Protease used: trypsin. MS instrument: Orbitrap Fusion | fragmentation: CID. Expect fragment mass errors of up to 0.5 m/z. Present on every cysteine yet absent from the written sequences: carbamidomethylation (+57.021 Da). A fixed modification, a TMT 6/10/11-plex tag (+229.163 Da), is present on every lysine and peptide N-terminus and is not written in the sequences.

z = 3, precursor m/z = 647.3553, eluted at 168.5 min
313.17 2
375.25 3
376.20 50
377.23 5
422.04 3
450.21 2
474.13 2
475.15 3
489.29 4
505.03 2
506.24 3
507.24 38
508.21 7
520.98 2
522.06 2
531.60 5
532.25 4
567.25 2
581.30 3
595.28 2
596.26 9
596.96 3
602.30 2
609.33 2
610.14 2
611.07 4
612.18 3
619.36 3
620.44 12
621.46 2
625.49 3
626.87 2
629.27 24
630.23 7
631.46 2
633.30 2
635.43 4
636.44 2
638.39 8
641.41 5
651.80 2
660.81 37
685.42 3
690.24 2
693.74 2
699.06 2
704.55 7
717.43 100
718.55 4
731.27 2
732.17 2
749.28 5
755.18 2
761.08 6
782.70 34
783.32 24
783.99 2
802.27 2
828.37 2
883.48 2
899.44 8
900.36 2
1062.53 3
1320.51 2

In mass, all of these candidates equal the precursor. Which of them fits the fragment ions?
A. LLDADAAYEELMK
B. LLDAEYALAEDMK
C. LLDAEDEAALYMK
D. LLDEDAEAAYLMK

A, peptide LLDADAAYEELMK.

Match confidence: 99%
Annotation: y(4)(2+) = 375.25, y(1) = 376.20, y(1) M+1 = 377.23, b(7)(2+) = 450.21, y(2)-H2O = 489.29, y(2) = 507.24, y(2) M+1 = 508.21, b(9)(2+) = 596.26, y(3) = 620.44, y(3) M+1 = 621.46, b(10)(2+) = 660.81, y(10)(2+) = 685.42, b(11)(2+) = 717.43, y(4)-H2O = 731.27, y(4) = 749.28, b(12)(2+) = 782.70, b(6) = 828.37, b(7) = 899.44, b(7) M+1 = 900.36, b(8) = 1062.53, b(10) = 1320.51